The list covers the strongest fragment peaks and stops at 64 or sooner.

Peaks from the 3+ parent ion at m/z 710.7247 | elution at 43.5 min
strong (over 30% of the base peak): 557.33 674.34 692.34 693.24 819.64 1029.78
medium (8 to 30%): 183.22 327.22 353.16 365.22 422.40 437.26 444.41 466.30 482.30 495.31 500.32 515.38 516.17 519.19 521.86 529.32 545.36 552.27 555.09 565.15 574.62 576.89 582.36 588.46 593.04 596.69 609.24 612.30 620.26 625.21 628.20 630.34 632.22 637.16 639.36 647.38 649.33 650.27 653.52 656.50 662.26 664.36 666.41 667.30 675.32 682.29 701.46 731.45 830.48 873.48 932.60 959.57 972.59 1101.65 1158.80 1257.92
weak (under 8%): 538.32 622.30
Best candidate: AAPAYGGGEVVEPLYVLIVGR (strong)
Molecular formula: C99H156N24O28 | Error: +0.1 ppm | Backbone bonds with an ion: 8 of 20 | Neutral mass: 2129.152 Da
What each peak is: b(10)²⁺ at 437.26, y(4) at 444.41, y(5) at 557.33, b(7) at 588.46, y(6) or b(14)²⁺ at 656.50, y(7) at 819.64, b(10) at 873.48, y(8) at 932.60, b(11) at 972.59, y(9) at 1029.78, b(12) at 1101.65, y(10) at 1158.80, y(11) at 1257.92

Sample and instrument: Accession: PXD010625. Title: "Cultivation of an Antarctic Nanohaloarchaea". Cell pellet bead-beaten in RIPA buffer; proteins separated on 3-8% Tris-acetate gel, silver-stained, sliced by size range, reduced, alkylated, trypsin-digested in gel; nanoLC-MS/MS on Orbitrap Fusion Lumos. Sample details: run type: fraction series; organism: Candidatus Nanohaloarchaeum antarcticus with Halorubrum lacusprofundi (enrichment co-culture); material: cells (whole cell protein extract); extract: SDS-PAGE gel slice, in-gel trypsin digest; fraction: gel slice above 315 kDa. Cleavage enzyme: trypsin. Instrument | Orbitrap Fusion Lumos. Expect fragment mass errors of up to 0.5 m/z.